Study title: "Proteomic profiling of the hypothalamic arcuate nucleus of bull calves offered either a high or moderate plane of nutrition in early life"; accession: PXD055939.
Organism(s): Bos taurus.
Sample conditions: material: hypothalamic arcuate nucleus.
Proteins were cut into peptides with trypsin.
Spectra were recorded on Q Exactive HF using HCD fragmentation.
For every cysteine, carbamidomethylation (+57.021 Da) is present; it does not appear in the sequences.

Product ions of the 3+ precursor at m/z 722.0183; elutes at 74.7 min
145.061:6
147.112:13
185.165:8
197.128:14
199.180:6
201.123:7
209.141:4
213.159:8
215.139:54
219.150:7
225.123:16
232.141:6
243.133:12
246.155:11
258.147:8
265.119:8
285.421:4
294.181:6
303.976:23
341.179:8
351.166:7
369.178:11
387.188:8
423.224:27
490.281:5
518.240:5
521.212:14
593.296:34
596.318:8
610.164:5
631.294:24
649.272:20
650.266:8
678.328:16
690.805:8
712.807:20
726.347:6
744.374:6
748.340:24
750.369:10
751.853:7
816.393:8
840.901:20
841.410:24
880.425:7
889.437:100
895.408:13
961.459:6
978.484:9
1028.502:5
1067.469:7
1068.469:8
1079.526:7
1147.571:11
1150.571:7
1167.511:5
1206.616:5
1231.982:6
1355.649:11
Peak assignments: y1 +K 147.112, y5 631.294, y6 +L 744.374, y8 +HF 1028.502, y11 +PTE 1355.649, y11^2 678.328, y14^2 +PLD 840.901, y15^2 +P 889.437, y17^2 +GS 961.459, b2 +EI 243.133, b4 +GS 387.188, b16^2 880.425, y2-H2O 258.147, b2-H2O 225.123, b4-H2O 369.178, a2 215.139, int(GS) 145.061, int(PPLD) 423.224, y14^2+i 841.410
Proposed peptide: EIGSPPLDPTEHFLPEEEK (almost certain)
Elemental formula: C97H146N22O34; Mass error: -1.9 ppm; Share of listed intensity explained: 49%; Cleavages seen: 9 of 18; Species: Bos taurus; Neutral mass: 2163.033 Da; Order not fixed by the main ion series: E1-I2, G3-S4, P6-D8, P9-E11, H12-F13, P15-E16